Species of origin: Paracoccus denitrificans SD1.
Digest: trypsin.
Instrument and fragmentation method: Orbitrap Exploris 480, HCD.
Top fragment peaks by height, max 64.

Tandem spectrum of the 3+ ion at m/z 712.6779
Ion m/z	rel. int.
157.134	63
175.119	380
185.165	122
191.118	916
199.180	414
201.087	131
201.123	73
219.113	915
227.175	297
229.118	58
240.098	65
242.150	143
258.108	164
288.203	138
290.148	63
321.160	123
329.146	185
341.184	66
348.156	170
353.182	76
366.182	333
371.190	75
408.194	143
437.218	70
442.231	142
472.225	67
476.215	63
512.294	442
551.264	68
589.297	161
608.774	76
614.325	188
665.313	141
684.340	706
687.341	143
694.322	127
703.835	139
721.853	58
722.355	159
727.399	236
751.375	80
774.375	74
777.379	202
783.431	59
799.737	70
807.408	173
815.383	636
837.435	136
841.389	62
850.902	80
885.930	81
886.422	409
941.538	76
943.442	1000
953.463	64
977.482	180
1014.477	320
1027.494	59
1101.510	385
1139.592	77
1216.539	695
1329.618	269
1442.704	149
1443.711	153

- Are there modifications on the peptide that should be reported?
  No, nothing to report.

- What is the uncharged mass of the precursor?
  2135.012 Da; that is (m/z − 1.00728) times 3.

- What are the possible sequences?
  FAFAEQLIDSAGAMGDSHLR, 99%

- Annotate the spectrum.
  175.12 = y1, 191.12 = a2, 199.18 = int(LI-CO), 201.09 = int(AE), 201.12 = int(ID-CO), 219.11 = b2, 227.18 = int(LI), 229.12 = int(ID), 240.10 = int(EQ-H2O), 242.15 = int(QL), 258.11 = int(EQ), 288.20 = y2, 290.15 = int(AFA), 329.15 = int(AEQ), 348.16 = int(FAE), 353.18 = int(EQL-H2O), 366.18 = b3, 371.19 = int(EQL), 408.19 = y7++, 437.22 = b4, 442.23 = int(AEQL), 472.23 = y9++, 476.22 = int(FAEQ), 512.29 = y4, 551.26 = y11++, 608.77 = y12++, 665.31 = y13++, 684.34 = y6, 694.32 = b6, 721.85 = y14++, 777.38 = y15-NH3++, 807.41 = b7, 815.38 = y7, 885.93 = y17++, 886.42 = y8, 943.44 = y9, 1014.48 = y10, 1101.51 = y11, 1216.54 = y12, 1329.62 = y13, 1442.70 = y14, 1443.71 = y14 M+1

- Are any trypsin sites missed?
  No missed sites.

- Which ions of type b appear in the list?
  b2, b3, b4, b6 and b7.

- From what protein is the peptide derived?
  Single-stranded-DNA-specific exonuclease RecJ (Pden_1877, A1B378), residues 498 to 517.

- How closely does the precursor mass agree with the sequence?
  The calculated m/z comes out at 712.6775, for an error of +0.6 ppm.